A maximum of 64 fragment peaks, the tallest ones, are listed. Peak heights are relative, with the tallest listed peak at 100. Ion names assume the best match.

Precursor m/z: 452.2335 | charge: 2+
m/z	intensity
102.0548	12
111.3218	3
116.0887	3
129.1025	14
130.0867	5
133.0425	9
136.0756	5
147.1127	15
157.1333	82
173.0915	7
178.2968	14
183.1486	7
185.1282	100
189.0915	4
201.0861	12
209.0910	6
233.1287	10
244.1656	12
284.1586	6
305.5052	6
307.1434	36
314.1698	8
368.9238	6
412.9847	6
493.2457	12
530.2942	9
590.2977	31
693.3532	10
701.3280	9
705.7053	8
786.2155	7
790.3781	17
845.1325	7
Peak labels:
| m/z | ion |
|---|---|
| 147.11 | y1 |
| 307.14 | y2 |
| 493.25 | y4 |
| 590.30 | y5 |
| 790.38 | y7 |
| 185.13 | b2 |
| 314.17 | b3 |
| 129.10 | y1-H2O |
| 130.09 | y1-NH3 |
| 701.33 | y6-H2O |
| 157.13 | a2 |
| 173.09 | int(AE-CO) |
| 201.09 | int(AE) |
| 284.16 | int(PSV) |
| 102.05 | imm E |
| 133.04 | imm C(cam) |
Candidates:
1. IAEPSVC[+57.0215]K [high]
Chemical formula: C38H66N10O13S
Precursor mass error: -0.8 ppm
Explained intensity: 75%
Bonds covered: 6 of 7
Measured neutral mass: 902.452 Da
Order taken from the database: S5-V6

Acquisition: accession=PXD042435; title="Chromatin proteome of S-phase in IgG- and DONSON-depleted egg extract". Organism(s): Xenopus laevis. Conditions of this sample: material: egg extract replicating chromatin; fraction: band 06. The digest was prepared with trypsin. The peptides were measured on Orbitrap Fusion Lumos.